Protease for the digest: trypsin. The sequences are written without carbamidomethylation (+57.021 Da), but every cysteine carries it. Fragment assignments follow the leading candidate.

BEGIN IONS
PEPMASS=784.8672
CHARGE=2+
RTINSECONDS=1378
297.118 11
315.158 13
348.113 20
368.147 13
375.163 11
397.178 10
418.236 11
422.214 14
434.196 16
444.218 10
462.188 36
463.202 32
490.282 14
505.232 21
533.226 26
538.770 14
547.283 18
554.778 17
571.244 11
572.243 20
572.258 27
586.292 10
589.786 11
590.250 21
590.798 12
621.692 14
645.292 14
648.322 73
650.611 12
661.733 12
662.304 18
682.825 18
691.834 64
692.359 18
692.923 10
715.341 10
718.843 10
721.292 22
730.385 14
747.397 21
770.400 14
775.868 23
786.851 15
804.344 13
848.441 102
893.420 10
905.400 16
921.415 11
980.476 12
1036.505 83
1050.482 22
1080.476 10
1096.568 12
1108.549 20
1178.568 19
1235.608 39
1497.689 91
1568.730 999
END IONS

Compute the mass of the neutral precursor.
With 1.00728 as the proton mass, (m/z − 1.00728) × 2 = 1567.720 Da.

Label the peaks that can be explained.
y(3) +DRK at 418.236, y(4) +E at 547.283, y(5) +T at 648.322, y(6) +V at 747.397, y(7) +T at 848.441, y(9) +GM at 1036.505, y(11) +AA at 1178.568, y(11)^2+ at 589.786, y(12) +G at 1235.608, y(13)^2+ +F at 691.834, y(14) +D at 1497.689, b(5) at 462.188, b(6) +A at 533.226, b(7) +G at 590.250, b(8) +M at 721.292, b(10) +TV at 921.415, y(6)-17 at 730.385, y(13)-18^2+ at 682.825, b(7)-18 at 572.243, b(9)-18 at 804.344, p-18^2+ at 775.868, p at 1568.730

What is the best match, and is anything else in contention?
ADFGAAGMTVTEDRK
Match confidence: 99%
Lower-ranked matches: none